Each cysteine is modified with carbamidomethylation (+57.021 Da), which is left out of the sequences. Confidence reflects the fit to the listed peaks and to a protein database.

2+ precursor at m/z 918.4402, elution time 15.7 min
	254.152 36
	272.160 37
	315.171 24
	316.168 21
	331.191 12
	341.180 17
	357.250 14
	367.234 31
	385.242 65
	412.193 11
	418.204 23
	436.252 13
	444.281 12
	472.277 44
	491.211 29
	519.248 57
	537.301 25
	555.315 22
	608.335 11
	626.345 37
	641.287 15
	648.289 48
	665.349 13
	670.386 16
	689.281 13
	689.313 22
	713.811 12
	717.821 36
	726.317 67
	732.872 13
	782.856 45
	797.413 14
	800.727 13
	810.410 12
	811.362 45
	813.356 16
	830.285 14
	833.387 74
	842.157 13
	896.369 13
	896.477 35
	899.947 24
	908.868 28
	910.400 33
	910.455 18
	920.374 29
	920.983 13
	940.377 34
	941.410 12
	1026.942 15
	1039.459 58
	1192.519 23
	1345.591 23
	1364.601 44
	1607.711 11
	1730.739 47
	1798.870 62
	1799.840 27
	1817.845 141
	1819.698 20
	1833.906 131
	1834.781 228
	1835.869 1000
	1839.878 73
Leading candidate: GITISTAH[Oxidation]VEYETENR (fairly confident)
PTMs: oxidation on H8; Molecular formula: C77H122N22O30; Mass error: -2.1 ppm; Matched intensity: 59%; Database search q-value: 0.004; Organism: Akkermansia muciniphila; Order not shown by the fragments: G1-I2, T6-A7, E14-R16
Fragment assignments: b3-H2O (254.152) | b3 (272.160) | a4 (357.250) | b4-H2O (367.234) | b4 (385.242) | y3 (418.204) | a5 (444.281) | b5 (472.277) | y4 (519.248) | b6-H2O (555.315) | b7-H2O (626.345) | y5 (648.289) | y12-NH3^2 (717.821) | y12^2 (726.317) | y13^2 (782.856) | b8 (797.413) | y6 (811.362) | y14^2 (833.387) | b9 (896.477) | y8 (1039.459) | y9 (1192.519) | y11 (1364.601) | precursor (1835.869)

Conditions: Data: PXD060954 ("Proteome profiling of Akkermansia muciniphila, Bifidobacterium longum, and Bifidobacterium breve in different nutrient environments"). organism=Akkermansia muciniphila ATCC BAA-835. Experimental condition: strain: ATCC BAA-835; treatment: monoculture; medium: BHI base medium; material: cell pellet; time: 24 h. Protease: trypsin. Acquired on timsTOF Pro.